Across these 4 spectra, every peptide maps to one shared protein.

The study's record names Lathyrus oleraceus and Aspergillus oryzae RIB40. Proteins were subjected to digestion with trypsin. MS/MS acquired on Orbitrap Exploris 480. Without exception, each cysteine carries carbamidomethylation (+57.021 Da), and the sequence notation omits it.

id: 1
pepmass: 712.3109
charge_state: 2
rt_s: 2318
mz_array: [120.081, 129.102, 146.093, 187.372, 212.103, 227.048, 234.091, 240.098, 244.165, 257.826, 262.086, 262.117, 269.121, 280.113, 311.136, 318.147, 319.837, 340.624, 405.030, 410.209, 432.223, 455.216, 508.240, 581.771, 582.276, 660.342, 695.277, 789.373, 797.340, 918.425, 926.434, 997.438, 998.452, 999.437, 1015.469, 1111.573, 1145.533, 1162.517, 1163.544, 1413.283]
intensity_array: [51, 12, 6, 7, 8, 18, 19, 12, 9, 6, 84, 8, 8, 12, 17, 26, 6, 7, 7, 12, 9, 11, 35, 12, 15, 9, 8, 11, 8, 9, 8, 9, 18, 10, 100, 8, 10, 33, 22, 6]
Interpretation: TCFPEEDLNGNK (99%)
Fragment matches:
- 432.22: y4+
- 660.34: y6+
- 789.37: y7+
- 918.43: y8+
- 1015.47: y9+
- 508.24: y9++
- 1162.52: y10+
- 581.77: y10++
- 262.09: b2+
- 129.10: y1-H2O+
- 998.45: y9-NH3+
- 1145.53: y10-NH3+
- 234.09: a2+
- 120.08: immonium F
- 582.28: y10++ iso1

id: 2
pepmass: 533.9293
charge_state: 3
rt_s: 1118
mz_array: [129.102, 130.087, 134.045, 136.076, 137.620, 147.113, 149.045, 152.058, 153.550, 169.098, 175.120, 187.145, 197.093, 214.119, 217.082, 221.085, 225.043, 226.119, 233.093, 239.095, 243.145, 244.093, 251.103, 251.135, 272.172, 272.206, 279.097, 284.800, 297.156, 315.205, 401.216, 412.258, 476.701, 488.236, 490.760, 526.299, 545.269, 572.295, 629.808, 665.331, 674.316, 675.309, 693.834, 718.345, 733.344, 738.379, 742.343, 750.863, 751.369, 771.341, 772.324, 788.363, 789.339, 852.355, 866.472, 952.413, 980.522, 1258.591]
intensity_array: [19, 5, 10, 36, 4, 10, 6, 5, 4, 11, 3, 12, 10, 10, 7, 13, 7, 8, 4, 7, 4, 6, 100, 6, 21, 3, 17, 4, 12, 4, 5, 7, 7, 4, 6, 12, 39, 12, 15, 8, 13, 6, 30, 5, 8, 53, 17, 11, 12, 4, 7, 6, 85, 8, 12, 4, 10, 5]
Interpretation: VNGADYNKPDGGPPAK (99%)
Fragment matches:
- 147.11: y1+
- 315.21: y3+
- 412.26: y4+
- 526.30: y6+
- 738.38: y8+
- 866.47: y9+
- 980.52: y10+
- 490.76: y10++
- 572.30: y11++
- 1258.59: y12+
- 629.81: y12++
- 665.33: y13++
- 693.83: y14++
- 750.86: y15++
- 214.12: b2+
- 129.10: y1-H2O+
- 130.09: y1-NH3+
- 742.34: y15-NH3++
- 197.09: b2-NH3+
- 718.35: b15-H2O++
- 243.15: a3+
- 244.09: internal GAD
- 136.08: immonium Y
- 751.37: y15++ iso1

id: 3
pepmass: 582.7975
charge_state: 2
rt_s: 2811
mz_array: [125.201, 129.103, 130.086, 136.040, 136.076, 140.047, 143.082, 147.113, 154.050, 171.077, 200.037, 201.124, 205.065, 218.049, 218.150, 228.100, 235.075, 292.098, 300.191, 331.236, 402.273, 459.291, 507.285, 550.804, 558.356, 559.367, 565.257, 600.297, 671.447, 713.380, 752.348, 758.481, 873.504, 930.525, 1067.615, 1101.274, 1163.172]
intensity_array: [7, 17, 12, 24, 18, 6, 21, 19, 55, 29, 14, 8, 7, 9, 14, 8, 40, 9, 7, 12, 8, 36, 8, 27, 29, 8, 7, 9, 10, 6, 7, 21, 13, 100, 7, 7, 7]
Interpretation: SM(ox)GDSLVGALAK (99%)
Fragment matches:
- 147.11: y1+
- 218.15: y2+
- 331.24: y3+
- 402.27: y4+
- 459.29: y5+
- 558.36: y6+
- 671.45: y7+
- 758.48: y8+
- 873.50: y9+
- 930.53: y10+
- 235.08: b2+
- 292.10: b3+
- 129.10: y1-H2O+
- 130.09: y1-NH3+
- 201.12: y2-NH3+
- 171.08: b2-CH4SO+
- 228.10: b3-CH4SO+
- 550.80: precursor-CH4SO++
- 205.07: internal M(ox)G
- 300.19: internal SLV

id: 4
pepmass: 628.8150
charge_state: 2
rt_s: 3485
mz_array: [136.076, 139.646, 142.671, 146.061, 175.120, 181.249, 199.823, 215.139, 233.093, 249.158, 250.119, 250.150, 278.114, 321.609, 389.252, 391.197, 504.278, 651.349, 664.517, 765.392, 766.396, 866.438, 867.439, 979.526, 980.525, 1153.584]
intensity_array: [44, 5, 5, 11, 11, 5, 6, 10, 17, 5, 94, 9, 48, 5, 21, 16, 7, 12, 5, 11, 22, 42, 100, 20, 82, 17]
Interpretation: NYITNFDTLR (99%)
Fragment matches:
- 175.12: y1+
- 389.25: y3+
- 504.28: y4+
- 651.35: y5+
- 765.39: y6+
- 866.44: y7+
- 979.53: y8+
- 278.11: b2+
- 391.20: b3+
- 250.12: a2+
- 215.14: internal IT
- 136.08: immonium Y

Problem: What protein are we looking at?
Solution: Endo-chitosanase C (csnC, Q2U5P1, Aspergillus oryzae).

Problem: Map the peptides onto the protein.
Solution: VNGADYNKPDGGPPAK (25-40), TCFPEEDLNGNK (191-202), NYITNFDTLR (229-238), SMGDSLVGALAK (239-250).

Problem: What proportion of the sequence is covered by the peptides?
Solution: 50 of 389 residues, which is 13%.